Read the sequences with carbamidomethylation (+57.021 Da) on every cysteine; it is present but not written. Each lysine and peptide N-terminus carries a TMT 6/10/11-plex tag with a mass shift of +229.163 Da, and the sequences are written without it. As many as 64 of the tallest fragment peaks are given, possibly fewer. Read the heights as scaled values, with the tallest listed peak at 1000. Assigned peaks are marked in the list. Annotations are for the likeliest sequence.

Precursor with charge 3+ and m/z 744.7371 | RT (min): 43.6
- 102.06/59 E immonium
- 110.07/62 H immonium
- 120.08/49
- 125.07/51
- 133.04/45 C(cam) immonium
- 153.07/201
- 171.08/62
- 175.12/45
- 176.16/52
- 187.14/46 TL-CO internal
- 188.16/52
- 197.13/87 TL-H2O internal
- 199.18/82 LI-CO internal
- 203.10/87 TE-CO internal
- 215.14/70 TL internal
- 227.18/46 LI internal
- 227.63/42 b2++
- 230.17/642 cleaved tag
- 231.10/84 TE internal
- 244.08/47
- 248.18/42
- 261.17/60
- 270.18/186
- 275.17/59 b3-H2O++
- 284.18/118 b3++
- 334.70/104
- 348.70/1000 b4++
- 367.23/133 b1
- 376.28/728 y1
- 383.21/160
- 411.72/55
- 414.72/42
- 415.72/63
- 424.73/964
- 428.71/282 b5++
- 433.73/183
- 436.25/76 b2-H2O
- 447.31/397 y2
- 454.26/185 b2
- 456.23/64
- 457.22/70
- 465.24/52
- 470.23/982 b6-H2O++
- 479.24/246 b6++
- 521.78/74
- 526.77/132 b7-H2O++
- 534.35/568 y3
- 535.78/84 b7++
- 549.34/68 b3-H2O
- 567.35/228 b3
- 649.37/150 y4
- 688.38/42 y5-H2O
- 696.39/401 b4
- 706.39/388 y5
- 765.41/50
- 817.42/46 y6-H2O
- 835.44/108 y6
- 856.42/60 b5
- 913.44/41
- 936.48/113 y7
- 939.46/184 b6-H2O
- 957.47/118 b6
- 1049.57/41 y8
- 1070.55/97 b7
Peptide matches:
1. HSLECTLILTEGDSAK, probability 99%
Modifications: only the fixed ones
Molecular formula: C90[13C]8H164N22[15N]2O32S
Theoretical neutral mass: 2231.1873 Da
Protein match: DNA topoisomerase 2-beta (Top2b, Q64511)
Organism: Mus musculus
Observed mass: 2231.189 Da

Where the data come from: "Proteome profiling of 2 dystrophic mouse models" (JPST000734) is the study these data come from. The material is from Mus musculus. Recorded for this sample: strain: C57BL/6 background; material: tibialis anterior muscle; health: mixed: healthy and Duchenne muscular dystrophy models; time: 16 weeks of age; multiplexed genotypes: wild type, mdx, mdx52 (3 mice each); fraction: IEF fraction 59. Peptides were generated by digestion with trypsin. The mass spectrometer used was Q Exactive, with HCD as the fragmentation method.